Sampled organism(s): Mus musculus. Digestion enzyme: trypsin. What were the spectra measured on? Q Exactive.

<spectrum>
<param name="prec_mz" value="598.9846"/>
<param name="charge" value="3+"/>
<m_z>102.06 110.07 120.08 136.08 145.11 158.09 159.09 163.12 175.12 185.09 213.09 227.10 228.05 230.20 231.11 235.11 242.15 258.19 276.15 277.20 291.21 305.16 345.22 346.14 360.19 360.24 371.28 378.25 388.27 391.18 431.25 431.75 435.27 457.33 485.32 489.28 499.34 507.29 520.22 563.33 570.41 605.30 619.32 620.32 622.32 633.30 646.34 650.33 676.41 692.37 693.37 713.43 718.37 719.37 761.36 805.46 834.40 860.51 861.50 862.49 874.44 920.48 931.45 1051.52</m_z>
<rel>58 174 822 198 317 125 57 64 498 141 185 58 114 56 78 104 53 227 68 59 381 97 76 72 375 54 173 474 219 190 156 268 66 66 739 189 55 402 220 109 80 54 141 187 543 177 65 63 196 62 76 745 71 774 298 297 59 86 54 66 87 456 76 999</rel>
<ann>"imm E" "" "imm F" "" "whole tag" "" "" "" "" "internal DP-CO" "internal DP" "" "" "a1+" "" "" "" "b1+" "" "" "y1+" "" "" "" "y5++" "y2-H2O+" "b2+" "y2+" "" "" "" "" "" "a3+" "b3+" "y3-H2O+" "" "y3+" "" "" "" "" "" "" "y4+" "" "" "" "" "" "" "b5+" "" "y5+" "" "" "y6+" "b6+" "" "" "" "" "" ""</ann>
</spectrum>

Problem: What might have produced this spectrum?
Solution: [iTRAQ4plex]-LINIDFTDPDESK[iTRAQ4plex] (very high, 99%)

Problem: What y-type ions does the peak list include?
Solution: y1, y2, y3, y4, y5 and y6.

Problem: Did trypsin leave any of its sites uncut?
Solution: No missed sites.

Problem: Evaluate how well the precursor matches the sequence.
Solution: The theoretical value, m/z 598.9836, yields a relative error of +1.6 ppm.